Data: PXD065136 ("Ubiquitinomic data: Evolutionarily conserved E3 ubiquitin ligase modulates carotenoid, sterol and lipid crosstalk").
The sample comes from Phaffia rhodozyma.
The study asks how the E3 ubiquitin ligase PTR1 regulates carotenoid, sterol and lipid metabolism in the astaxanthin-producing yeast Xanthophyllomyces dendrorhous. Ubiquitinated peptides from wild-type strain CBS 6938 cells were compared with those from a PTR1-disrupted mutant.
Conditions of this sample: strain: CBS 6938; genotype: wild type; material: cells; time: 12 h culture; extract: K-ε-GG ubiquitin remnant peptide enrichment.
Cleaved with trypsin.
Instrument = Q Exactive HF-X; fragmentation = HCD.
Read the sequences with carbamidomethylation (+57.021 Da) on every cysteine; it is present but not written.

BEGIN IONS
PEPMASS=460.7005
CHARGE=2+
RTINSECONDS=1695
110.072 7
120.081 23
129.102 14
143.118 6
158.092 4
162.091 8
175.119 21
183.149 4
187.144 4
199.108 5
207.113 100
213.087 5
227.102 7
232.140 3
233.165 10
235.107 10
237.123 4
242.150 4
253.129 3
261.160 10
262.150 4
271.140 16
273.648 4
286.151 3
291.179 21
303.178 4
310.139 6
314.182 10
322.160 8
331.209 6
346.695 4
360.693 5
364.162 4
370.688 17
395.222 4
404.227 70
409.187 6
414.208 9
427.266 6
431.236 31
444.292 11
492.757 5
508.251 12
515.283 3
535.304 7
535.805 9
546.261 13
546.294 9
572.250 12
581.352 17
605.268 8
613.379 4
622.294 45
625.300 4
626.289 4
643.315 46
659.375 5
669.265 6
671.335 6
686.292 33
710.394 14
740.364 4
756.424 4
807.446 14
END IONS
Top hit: SFNYM(+15.99)SR
Confidence: very strong, 99%
PTMs: oxidation on M5; Elemental formula: C39H57N11O13S; Calculated mass: 919.3858 Da; Precursor error: +0.7 ppm; Matched intensity: 35%; Backbone bonds with an ion: 5 of 6; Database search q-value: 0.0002; Species: Phaffia rhodozyma
Peaks accounted for: Imm-F = 120.081 | y1-NH3+ = 158.092 | y1+ = 175.119 | a2+ = 207.113 | b2+ = 235.107 | y2+ = 262.150 | y3+ = 409.187 | y4-CH4SO+ = 508.251 | y4+ = 572.250 | y5-CH4SO+ = 622.294 | y5-NH3+ = 669.265 | y5+ = 686.292